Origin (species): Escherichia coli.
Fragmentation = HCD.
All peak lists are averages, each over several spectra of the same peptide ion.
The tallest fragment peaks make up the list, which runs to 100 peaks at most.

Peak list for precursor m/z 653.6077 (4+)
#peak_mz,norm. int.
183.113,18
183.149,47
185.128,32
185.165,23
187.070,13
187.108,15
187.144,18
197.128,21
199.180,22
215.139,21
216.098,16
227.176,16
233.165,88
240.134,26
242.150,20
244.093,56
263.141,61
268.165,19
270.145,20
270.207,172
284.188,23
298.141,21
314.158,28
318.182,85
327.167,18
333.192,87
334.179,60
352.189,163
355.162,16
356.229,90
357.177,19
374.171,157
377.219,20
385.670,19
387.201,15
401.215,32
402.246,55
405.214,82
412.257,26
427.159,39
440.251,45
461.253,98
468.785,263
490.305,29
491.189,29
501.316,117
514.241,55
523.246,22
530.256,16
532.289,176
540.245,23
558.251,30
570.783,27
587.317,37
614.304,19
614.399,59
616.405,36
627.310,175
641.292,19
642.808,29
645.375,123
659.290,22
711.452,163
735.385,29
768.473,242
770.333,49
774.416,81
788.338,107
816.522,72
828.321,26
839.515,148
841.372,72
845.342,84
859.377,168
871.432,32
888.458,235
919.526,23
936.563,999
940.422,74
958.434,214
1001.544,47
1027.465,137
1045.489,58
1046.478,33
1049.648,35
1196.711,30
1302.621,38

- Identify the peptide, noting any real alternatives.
  SN[Deamidated]GGGALTEAVSLSGLFIPAGPIVQVR (0.99)

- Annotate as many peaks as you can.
  - int(AL), 185.128
- int(VS), 187.108
- int(LT-CO), 187.144
- int(LT-H2O), 197.128
- int(LT), 215.139
- int(GAL), 242.150
- int(GPI), 268.165
- int(GLF), 318.182
- y6++, 356.229
- y3, 402.246
- int(SGLF), 405.214
- b6-H2O, 427.159
- y9++, 468.785
- y4, 501.316
- a7, 530.256
- b7-H2O, 540.245
- b7, 558.251
- y5, 614.399
- b8-H2O, 641.292
- y6, 711.452
- y7, 768.473
- b9-H2O, 770.333
- b9, 788.338
- y8, 839.515
- b10-H2O, 841.372
- b10, 859.377
- y9-NH3, 919.526
- y9, 936.563
- b12-H2O, 1027.465
- b12, 1045.489
- b12 13C, 1046.478
- y10, 1049.648
- y11, 1196.711
- b15, 1302.621

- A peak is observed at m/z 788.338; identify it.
  m/z 788.338 is identified as b9, representing the first 9 residues (SNGGGALTE), charge 1+.